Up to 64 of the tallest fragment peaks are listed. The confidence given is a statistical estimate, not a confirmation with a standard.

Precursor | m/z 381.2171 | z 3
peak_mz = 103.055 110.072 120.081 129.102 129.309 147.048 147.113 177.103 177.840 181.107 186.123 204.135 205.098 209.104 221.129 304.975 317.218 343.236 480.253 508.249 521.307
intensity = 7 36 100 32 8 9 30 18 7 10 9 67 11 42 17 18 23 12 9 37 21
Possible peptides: {"HALGEIGFIGK": "99%"}
Modifications: none; Elemental formula: C53H84N14O14; Monoisotopic mass: 1140.6291 Da; Precursor mass error: +0.3 ppm; Backbone bonds with an ion: 6 of 10; From protein: Sulfite reductase [NADPH] hemoprotein beta-component (cysI, O32213); Residues: 488-498; Protein's organism: Bacillus subtilis; Precursor neutral mass: 1140.629 Da; Order not shown by the fragments: H1-A2, L3-E5, G7-F8
Labelled peaks:
mz,ion
147.11,y_1
204.14,y_2
317.22,y_3
521.31,y_5
209.10,b_2
508.25,b_5
129.10,y_1-H2O
186.12,y_2-H2O
181.11,a_2
480.25,a_5
177.10,GF-CO internal
205.10,GF internal
110.07,imm H
120.08,imm F

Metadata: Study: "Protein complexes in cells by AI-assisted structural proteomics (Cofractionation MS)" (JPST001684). This sample is of Bacillus subtilis subsp. subtilis str. 168 origin. Recorded for this sample: strain: 168. The peptides result from digestion with trypsin. The mass spectrometer used for acquisition was Q Exactive.